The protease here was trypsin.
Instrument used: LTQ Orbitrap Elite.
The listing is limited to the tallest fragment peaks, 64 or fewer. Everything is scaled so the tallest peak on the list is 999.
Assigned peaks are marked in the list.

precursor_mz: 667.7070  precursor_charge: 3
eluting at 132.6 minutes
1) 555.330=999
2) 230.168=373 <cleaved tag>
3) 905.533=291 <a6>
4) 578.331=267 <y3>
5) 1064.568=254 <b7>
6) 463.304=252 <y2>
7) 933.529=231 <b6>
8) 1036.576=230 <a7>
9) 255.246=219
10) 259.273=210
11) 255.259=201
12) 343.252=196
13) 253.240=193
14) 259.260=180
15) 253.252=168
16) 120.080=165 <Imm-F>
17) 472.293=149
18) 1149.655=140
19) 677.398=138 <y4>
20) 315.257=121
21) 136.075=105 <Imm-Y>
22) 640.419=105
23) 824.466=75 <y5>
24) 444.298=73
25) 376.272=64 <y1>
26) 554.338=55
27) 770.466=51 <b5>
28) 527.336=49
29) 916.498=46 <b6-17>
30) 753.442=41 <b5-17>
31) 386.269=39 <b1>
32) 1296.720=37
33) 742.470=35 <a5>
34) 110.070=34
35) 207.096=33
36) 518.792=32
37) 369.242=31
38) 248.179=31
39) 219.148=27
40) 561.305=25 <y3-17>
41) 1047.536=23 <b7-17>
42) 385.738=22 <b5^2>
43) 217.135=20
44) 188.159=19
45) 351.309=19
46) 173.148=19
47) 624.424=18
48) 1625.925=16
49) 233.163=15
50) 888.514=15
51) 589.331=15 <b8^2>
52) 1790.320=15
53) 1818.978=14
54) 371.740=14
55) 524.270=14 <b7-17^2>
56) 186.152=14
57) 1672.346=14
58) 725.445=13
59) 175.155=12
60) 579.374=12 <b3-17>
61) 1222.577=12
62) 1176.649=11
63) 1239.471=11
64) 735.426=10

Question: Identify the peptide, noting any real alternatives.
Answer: (+229.16)-RPLSSYMIFVN(+0.98)SK(+229.16)
Chance of being right: 99%